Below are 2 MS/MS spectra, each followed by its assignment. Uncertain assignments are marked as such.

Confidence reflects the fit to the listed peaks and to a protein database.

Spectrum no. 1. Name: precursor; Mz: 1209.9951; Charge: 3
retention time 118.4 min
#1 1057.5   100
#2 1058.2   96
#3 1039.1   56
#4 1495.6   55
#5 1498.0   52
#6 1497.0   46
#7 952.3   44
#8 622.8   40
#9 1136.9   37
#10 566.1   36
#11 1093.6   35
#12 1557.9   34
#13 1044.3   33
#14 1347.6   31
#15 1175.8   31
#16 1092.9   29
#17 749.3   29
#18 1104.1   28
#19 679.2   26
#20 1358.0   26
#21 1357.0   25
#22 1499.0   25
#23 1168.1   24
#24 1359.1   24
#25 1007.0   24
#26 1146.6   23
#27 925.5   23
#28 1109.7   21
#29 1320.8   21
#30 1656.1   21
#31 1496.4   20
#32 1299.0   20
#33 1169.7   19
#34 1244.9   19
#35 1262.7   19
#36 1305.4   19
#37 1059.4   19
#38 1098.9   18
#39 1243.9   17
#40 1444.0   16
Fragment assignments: y14++ at 952.3, y16++ at 1057.5, y17++ at 1092.9, y18++ at 1136.9, b7 at 1059.4, b8++ at 566.1, b9 at 1243.9, b10 at 1357.0, b10++ at 679.2, b11 at 1444.0, b20++ at 1168.1, b26++ at 1496.4, b10 isotope at 1358.0
Rank 1: [+304.2071]-TVLLSIQALLSAPNPDDPLAN[+0.9840]DVAEQWK[+304.2071]
Confidence: doubtful, 30%
Lower-ranked matches: [+304.2071]-TVLLSIQALLSAPNPDDPLANDVAEQ[+0.9840]WK[+304.2071] - doubtful, 10%; [+304.2071]-TVLLSIQALLSAPN[+0.9840]PDDPLANDVAEQWK[+304.2071] - doubtful, 10%
Observed mass: 3626.963 Da

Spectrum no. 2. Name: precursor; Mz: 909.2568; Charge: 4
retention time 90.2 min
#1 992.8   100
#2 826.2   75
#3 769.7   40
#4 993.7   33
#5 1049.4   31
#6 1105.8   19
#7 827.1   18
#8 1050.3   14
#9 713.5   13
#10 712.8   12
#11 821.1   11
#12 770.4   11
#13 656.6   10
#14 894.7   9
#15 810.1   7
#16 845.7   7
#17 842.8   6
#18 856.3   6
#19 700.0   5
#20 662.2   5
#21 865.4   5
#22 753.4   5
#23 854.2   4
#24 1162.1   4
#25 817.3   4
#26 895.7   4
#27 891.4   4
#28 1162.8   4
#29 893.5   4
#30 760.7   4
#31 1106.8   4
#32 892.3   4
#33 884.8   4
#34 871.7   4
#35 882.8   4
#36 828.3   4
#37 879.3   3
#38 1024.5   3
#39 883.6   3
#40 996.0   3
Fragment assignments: y15++ at 894.7, y17++ at 992.8, y18++ at 1049.4, y19++ at 1105.8, b10++ at 656.6, b11++ at 712.8, b12++ at 769.7, b13++ at 826.2
Rank 1: [+304.2071]-HIAQLAGNSDLILPVPAFNVIN[+0.9840]GGSHAGNK[+304.2071]
Confidence: tentative, 55%
Lower-ranked matches: [+304.2071]-HIAQLAGNSDLILPVPAFN[+0.9840]VINGGSHAGNK[+304.2071] - doubtful, 15%; [+304.2071]-HIAQLAGNSDLILPVPAFNVINGGSHAGN[+0.9840]K[+304.2071] - doubtful, 15%
Protein: Gamma-enolase (ENO2, P09104)
Observed mass: 3632.998 Da

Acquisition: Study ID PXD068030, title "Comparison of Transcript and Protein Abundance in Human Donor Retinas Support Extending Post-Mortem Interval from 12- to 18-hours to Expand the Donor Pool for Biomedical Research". The sample originates from Homo sapiens. The study tested whether extending the post-mortem interval from 12 to 18 hours changes transcript and protein abundance in human donor retinas. Paired eyes from 7 donors were used: the right eye retina was preserved at 12 hours and the left eye at 18 hours. Proteins were measured by TMTpro 16-plex quantitative proteomics, with all samples in one multiplex split into high-pH fractions. Retina punches were lysed in SDS/TEAB by bead beating and sonication, then S-Trap trypsin digested and TMTpro 16-plex labelled. The mixture was split into 20 online high-pH fractions, then run on low-pH 140-min RP LC on an Orbitrap Eclipse with SPS-MS3. Sample details: material: retina (macular punch inferior to fovea); mixed in multiplex: post-mortem interval 12 h and 18 h, 7 donors; fraction: high pH fraction 50% acetonitrile. The protein sample was treated with trypsin for digestion. Instrument used: Orbitrap Eclipse. Fragmentation used: CID. Fragments were measured at unit resolution, so match them within 0.5 m/z.